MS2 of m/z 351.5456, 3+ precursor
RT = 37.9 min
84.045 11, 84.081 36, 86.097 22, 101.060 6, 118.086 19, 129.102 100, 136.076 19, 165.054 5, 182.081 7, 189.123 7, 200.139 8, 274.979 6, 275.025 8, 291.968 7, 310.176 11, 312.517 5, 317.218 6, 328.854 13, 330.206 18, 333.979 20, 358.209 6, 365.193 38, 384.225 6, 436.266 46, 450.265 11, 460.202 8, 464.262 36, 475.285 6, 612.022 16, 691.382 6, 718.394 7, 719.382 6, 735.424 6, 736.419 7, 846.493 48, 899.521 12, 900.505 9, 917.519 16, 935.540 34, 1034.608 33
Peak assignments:
118.09 → y1 +V
189.12 → y2 +A
317.22 → y3 +K
475.29 → y5 +SA
935.54 → b9
365.19 → b3-17
464.26 → b4-17
718.39 → b7-18
719.38 → b7-17
846.49 → b8-18
358.21 → internal SAKA
384.23 → internal PSAK
84.05 → immonium Q-17
84.08 → immonium K-17
Matches:
* QPRVPSAKAV (probable, 90%)
PTMs: none
Precursor error: +1.1 ppm
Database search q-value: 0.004
Observed mass: 1051.615 Da

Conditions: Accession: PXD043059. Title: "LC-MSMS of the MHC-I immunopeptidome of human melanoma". Sample origin: Homo sapiens. The study maps the MHC class I immunopeptidome of human melanoma to identify tumor antigens for immunotherapy. HLA class I-bound peptides were immunopurified and sequenced by LC-MS/MS, and the peptides were identified against sample-specific databases built from RNA-sequencing. The deposited runs come from several melanoma samples (cell lines or tumor tissues), each injected once or twice, with no treatment groups. No protease digestion was performed before the peptides were measured. Instrument: orbitrap.